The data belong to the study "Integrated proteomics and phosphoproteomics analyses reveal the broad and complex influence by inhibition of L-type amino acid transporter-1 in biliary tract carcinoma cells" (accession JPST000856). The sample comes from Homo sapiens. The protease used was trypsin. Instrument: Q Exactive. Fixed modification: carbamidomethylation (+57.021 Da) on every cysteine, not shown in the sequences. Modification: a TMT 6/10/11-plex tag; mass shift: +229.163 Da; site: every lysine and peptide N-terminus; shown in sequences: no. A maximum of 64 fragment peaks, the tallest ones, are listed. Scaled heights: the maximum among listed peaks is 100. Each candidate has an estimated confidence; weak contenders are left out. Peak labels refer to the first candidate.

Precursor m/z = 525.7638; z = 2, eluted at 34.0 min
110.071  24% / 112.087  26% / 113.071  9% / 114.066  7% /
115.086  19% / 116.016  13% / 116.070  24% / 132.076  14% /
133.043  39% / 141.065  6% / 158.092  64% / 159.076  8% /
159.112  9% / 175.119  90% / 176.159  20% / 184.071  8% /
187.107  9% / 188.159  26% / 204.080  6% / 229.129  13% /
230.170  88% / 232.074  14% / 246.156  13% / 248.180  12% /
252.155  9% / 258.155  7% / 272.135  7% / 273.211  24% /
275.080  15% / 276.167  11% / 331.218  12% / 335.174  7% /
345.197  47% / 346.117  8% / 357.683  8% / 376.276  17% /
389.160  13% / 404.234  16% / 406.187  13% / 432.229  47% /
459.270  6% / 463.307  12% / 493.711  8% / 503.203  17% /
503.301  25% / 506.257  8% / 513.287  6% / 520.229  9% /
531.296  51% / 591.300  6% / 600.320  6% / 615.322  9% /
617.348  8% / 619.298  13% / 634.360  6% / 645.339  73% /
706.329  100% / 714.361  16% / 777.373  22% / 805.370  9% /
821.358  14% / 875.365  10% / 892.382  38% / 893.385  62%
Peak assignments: imm R-NH3 (112.087); imm C(cam) (133.043); y1-NH3+ (158.092); SV-CO internal (159.112); y1+ (175.119); SV internal (187.107); CA-CO internal (204.080); y2-NH3+ (229.129); whole tag (230.170); CA internal (232.074); y2+ (246.156); NC internal (275.080); b1+ (345.197); NCA internal (346.117); y3-NH3+ (389.160); a2+ (404.234); y3+ (406.187); b2+ (432.229); y4-NH3+ (503.203); a3+ (503.301); b3-H2O+ (513.287); y4+ (520.229); b3+ (531.296); a4+ (617.348); y5+ (619.298); b4+ (645.339); y6+ (706.329); a5+ (777.373); b5+ (805.370)
Possible identities:
#1 DSVNCAR (99%)
Mass error: +0.3 ppm
Organism: Homo sapiens
Order not fixed by the main ion series: none